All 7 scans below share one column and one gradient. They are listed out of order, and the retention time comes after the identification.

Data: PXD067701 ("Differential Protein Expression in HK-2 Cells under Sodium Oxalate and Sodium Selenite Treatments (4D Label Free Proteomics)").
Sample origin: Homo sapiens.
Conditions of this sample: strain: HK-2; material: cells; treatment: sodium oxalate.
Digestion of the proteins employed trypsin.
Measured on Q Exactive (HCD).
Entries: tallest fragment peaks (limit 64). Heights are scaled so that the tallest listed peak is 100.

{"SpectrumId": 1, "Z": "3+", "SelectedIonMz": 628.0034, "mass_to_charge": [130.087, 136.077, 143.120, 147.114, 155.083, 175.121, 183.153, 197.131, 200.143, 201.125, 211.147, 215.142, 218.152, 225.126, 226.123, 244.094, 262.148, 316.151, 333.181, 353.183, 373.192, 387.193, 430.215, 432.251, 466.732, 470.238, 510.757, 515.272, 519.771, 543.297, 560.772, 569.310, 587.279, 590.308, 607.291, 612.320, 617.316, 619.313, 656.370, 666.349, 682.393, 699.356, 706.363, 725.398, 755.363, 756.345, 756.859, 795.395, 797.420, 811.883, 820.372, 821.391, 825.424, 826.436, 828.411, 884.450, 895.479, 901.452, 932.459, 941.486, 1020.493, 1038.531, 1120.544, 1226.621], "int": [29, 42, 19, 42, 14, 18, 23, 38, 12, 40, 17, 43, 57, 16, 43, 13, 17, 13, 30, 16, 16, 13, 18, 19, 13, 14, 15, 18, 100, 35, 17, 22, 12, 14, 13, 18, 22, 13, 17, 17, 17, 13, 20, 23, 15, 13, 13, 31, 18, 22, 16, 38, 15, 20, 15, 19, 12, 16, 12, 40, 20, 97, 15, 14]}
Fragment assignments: y1-NH3 130.087 | y1 147.114 | internal-PG 155.083 | a2 183.153 | y2-H2O 200.143 | y2-NH3 201.125 | b2 211.147 | y2 218.152 | internal-PQ 226.123 | y3-NH3 316.151 | y3 333.181 | internal-PQF 373.192 | internal-PQFG 430.215 | y4 432.251 | y10-H2O(2+) 510.757 | y15(3+) 515.272 | y10(2+) 519.771 | b5 543.297 | y5 569.310 | y17(3+) 590.308 | internal-PGSDLH 607.291 | b6 656.370 | y6 682.393 | b7-H2O 725.398 | y7 797.420 | y8 884.450 | y9 941.486 | y10 1038.531 | y12 1226.621
Shortlist:
1. LPQFGISTPGSDLHVN[Deamidated]AK: near certain
RT: 64.6 min

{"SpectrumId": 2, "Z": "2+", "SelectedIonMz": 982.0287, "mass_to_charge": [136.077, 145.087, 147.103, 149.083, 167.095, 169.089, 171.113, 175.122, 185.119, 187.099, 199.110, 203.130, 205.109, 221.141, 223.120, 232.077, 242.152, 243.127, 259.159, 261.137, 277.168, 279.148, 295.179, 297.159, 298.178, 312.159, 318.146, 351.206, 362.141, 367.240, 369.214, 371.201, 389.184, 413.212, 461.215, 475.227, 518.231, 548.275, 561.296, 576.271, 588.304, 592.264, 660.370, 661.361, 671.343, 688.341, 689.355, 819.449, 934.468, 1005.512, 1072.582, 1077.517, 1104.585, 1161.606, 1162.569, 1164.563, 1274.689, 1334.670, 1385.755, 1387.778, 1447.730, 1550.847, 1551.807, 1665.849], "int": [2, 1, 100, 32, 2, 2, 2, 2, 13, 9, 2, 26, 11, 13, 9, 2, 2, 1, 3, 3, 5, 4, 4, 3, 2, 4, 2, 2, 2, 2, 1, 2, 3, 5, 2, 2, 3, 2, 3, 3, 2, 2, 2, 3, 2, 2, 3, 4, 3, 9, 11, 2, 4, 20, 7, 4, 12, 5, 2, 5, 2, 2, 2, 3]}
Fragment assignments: Imm-Y 136.077 | a2 171.113 | y1 175.122 | b2 199.110 | b3 298.178 | internal-PVD 312.159 | b4 413.212 | internal-PVDY 475.227 | a5 548.275 | b5 576.271 | a6 661.361 | b6-H2O 671.343 | y6-H2O 688.341 | b6 689.355 | y7 819.449 | y8 934.468 | y9 1005.512 | y10 1104.585 | y11 1161.606 | y12 1274.689 | y13 1387.778 | y14 1550.847 | y15 1665.849
Shortlist:
1. TPVDYLLGVADLTGELMR: near certain
RT: 144.7 min

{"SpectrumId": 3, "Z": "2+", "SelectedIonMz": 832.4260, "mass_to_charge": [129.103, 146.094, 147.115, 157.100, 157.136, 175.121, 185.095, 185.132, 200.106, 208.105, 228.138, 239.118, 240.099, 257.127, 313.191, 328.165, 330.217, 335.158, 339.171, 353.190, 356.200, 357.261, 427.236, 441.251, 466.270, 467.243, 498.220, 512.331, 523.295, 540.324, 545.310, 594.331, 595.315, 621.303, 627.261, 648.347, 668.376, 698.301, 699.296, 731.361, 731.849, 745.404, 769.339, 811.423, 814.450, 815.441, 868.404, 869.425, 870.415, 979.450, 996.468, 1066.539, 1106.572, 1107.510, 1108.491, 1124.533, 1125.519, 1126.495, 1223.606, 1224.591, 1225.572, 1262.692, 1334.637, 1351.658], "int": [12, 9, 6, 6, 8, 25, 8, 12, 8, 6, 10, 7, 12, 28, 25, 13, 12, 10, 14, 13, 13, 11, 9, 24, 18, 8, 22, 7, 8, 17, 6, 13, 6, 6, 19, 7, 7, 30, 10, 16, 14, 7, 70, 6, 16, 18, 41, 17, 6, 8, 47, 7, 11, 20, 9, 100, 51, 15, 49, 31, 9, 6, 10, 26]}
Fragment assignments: a2 157.136 | y1 175.121 | b2 185.132 | internal-AQ 200.106 | internal-QV 228.138 | internal-QQ 257.127 | b3 313.191 | internal-AQQ 328.165 | y2 335.158 | internal-QQV 356.200 | internal-AQQV 427.236 | b4 441.251 | y3 498.220 | b5-NH3 523.295 | b5 540.324 | y4 627.261 | b6 668.376 | y5 698.301 | y12-H2O(2+) 731.361 | y12-NH3(2+) 731.849 | y6 769.339 | y7 868.404 | y8-NH3 979.450 | y8 996.468 | y9-NH3 1107.510 | y9 1124.533 | y10 1223.606 | y11-NH3 1334.637 | y11 1351.658
Shortlist:
1. LAQQVQQVAAEYC[Carbamidomethyl]R: near certain
RT: 29.1 min

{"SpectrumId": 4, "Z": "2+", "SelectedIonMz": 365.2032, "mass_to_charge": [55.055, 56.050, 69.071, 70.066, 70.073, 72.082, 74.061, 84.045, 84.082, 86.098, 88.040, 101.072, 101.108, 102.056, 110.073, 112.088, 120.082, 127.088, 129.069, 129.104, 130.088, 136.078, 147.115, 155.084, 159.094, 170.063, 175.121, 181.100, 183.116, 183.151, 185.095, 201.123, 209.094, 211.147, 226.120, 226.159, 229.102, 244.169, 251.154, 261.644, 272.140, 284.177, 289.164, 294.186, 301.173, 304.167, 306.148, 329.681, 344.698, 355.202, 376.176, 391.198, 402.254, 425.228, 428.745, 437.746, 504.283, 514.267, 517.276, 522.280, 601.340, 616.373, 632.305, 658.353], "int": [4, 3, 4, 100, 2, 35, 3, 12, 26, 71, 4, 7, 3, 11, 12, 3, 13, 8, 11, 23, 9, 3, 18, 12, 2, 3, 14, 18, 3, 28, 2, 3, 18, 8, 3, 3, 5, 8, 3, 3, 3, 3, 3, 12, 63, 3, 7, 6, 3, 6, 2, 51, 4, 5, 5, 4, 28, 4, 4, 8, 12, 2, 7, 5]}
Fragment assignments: Imm-P 70.066 | Imm-E-H2O 84.045 | Imm-L/I 86.098 | a2 101.072 | Imm-E 102.056 | Imm-R-NH3 112.088 | internal-GP-CO 127.088 | b2 129.069 | internal-GP 155.084 | y1 175.121 | internal-PI-CO 183.151 | internal-PI 211.147 | b3 226.120 | y5(2+) 301.173 | y2 304.167 | y6(2+) 329.681 | internal-GPIS 355.202 | y3 391.198 | y4 504.283 | y5 601.340 | y6 658.353
Shortlist:
1. AGPISER: near certain
RT: 21.5 min

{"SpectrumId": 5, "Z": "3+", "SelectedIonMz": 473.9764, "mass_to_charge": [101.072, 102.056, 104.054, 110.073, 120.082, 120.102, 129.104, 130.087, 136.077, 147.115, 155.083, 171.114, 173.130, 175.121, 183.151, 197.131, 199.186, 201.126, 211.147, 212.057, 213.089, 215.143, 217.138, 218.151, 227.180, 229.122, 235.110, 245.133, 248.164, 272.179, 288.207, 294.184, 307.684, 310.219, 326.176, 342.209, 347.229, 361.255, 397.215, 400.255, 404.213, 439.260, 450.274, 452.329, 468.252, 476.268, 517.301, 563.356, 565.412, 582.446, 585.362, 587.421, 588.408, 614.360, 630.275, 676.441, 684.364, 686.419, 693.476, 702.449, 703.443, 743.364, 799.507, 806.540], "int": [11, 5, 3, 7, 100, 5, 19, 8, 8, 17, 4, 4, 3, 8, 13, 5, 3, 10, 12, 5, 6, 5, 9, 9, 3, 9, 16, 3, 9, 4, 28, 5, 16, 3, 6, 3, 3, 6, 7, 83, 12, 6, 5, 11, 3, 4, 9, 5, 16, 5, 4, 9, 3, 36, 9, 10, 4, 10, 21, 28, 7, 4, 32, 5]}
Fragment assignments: Imm-Q 101.072 | Imm-E 102.056 | y1-H2O 129.104 | y1-NH3 130.087 | y1 147.115 | y2-NH3 201.126 | y2 218.151 | y6(2+) 307.684 | internal-PIGE 397.215 | y4 404.213 | b4 452.329 | internal-PIGEA 468.252 | y5 517.301 | b5 565.412 | y6 614.360 | b6-NH3 676.441 | b6 693.476 | b7 806.540
Shortlist:
1. KPLLLQLPIGEAK: near certain
RT: 79.1 min

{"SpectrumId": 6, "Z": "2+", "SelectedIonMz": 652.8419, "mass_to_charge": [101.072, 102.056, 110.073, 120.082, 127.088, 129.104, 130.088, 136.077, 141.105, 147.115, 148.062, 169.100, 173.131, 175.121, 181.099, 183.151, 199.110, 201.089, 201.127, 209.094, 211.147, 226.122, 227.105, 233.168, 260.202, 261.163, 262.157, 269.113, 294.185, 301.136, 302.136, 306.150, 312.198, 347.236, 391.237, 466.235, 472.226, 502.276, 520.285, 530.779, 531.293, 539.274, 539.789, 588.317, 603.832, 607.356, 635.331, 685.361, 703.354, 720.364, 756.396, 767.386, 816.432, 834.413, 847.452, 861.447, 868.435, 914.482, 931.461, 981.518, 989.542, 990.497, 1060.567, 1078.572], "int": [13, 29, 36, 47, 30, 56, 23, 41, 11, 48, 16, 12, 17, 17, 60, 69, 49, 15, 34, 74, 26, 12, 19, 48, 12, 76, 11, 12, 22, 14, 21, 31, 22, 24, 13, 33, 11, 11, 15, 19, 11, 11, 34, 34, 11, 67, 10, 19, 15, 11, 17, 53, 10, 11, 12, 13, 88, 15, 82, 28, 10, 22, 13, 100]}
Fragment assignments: a1 102.056 | y1-H2O 129.104 | y1-NH3 130.088 | Imm-Y 136.077 | y1 147.115 | internal-SL-CO 173.131 | internal-PL-CO 183.151 | a2 199.110 | internal-SL 201.127 | b2-H2O 209.094 | internal-PL 211.147 | b2 227.105 | y2 260.202 | b3-H2O 306.150 | y3 347.236 | internal-PLTC[Carbamidomethyl] 472.226 | b5-H2O 520.285 | y9(2+) 539.789 | y10(2+) 588.317 | y5 607.356 | y6 767.386 | y7 868.435 | y8 981.518 | y9-H2O 1060.567 | y9 1078.572
Shortlist:
1. EPPLTC[Carbamidomethyl]PYSLK: near certain
RT: 36.9 min

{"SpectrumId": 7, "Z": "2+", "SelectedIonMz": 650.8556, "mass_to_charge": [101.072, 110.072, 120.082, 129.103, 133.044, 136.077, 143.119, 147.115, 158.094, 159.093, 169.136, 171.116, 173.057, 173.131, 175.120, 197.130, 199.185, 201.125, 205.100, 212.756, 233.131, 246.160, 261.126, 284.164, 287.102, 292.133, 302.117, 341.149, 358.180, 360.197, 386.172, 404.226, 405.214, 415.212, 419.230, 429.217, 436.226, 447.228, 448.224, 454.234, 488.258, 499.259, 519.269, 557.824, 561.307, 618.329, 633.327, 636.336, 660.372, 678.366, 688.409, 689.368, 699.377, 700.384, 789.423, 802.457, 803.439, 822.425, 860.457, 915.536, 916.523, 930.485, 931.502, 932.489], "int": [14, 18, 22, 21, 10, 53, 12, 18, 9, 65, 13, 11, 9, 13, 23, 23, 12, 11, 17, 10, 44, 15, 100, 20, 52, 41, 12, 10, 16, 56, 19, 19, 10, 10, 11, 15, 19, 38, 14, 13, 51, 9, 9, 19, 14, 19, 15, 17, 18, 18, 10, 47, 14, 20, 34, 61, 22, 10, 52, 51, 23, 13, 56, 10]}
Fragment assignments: y1-NH3 158.094 | b2 173.057 | y1 175.120 | b3 287.102 | a4 358.180 | b4 386.172 | y4 404.226 | b5 499.259 | y6 618.329 | y7 689.368 | y8 802.457 | y9 915.536
Shortlist:
1. DGNVLIAVDTAGR: near certain
RT: 48.6 min